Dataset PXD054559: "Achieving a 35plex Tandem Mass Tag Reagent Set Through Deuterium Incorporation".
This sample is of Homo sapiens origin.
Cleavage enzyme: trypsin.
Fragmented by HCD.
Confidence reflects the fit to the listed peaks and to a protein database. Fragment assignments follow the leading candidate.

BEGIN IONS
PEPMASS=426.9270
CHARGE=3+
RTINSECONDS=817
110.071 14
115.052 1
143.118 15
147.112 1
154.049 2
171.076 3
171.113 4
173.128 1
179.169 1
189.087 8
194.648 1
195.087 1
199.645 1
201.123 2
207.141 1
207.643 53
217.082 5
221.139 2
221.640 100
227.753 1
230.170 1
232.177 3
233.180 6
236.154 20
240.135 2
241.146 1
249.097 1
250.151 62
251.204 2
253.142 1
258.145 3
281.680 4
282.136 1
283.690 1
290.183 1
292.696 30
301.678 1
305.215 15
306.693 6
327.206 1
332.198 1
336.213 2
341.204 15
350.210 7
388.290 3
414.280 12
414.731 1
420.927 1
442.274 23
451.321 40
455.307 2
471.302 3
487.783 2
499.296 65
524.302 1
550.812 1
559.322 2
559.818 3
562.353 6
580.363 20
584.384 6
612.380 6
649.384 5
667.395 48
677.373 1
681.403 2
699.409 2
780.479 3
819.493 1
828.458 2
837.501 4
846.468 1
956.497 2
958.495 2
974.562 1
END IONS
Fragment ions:
667.395: y(6)
837.501: y(8)
442.274: b(1)
221.640: b(1)++
499.296: b(2)
250.151: b(2)++
612.380: b(3)
306.693: b(3)++
241.146: b(2)-H2O++
414.280: a(1)
471.302: a(2)
584.384: a(3)
420.927: precursor-H2O+++
143.118: internal GL-CO
171.113: internal GL
110.071: imm. H
305.215: tag ion
Proposed sequence: [+304.2071]-HGLPANLPR
Certainty: 55%
Neutral mass: 1277.759 Da